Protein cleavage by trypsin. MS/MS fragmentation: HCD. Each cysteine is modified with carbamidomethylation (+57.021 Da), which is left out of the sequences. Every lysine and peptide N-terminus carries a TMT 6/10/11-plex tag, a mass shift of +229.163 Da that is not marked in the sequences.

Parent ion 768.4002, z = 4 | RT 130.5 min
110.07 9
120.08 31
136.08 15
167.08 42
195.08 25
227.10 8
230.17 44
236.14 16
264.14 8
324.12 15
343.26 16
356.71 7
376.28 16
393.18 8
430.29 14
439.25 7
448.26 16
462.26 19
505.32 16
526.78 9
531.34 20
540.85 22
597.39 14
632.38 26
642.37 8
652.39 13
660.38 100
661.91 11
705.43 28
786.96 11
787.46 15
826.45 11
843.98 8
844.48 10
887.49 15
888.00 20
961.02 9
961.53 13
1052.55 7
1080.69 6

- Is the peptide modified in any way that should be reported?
  Yes, the peptide is modified: phosphorylation on S6.

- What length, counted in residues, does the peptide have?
  The peptide has 20 residues.

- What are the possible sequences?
  LSTEPS(ph)PEFSNYSEIAKFEK 99%

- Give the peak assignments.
  y1 at 376.28, y2 at 505.32, y3 at 652.39, y5 at 1080.69, y5 2+ at 540.85, y6 2+ at 597.39, y7 2+ at 661.91, y8 2+ at 705.43, y9 2+ at 786.96, y10 2+ at 843.98, y11 2+ at 887.49, y12 2+ at 961.02, b1 at 343.26, b2 at 430.29, b3 at 531.34, b4 at 660.38, b4-H2O at 642.37, b6-H3PO4 at 826.45, b8-H3PO4 at 1052.55, a4 at 632.38, internal EP at 227.10, immonium F at 120.08, immonium Y at 136.08, tag ion at 230.17, y9 2+ isotope at 787.46, y10 2+ isotope at 844.48, y11 2+ isotope at 888.00, y12 2+ isotope at 961.53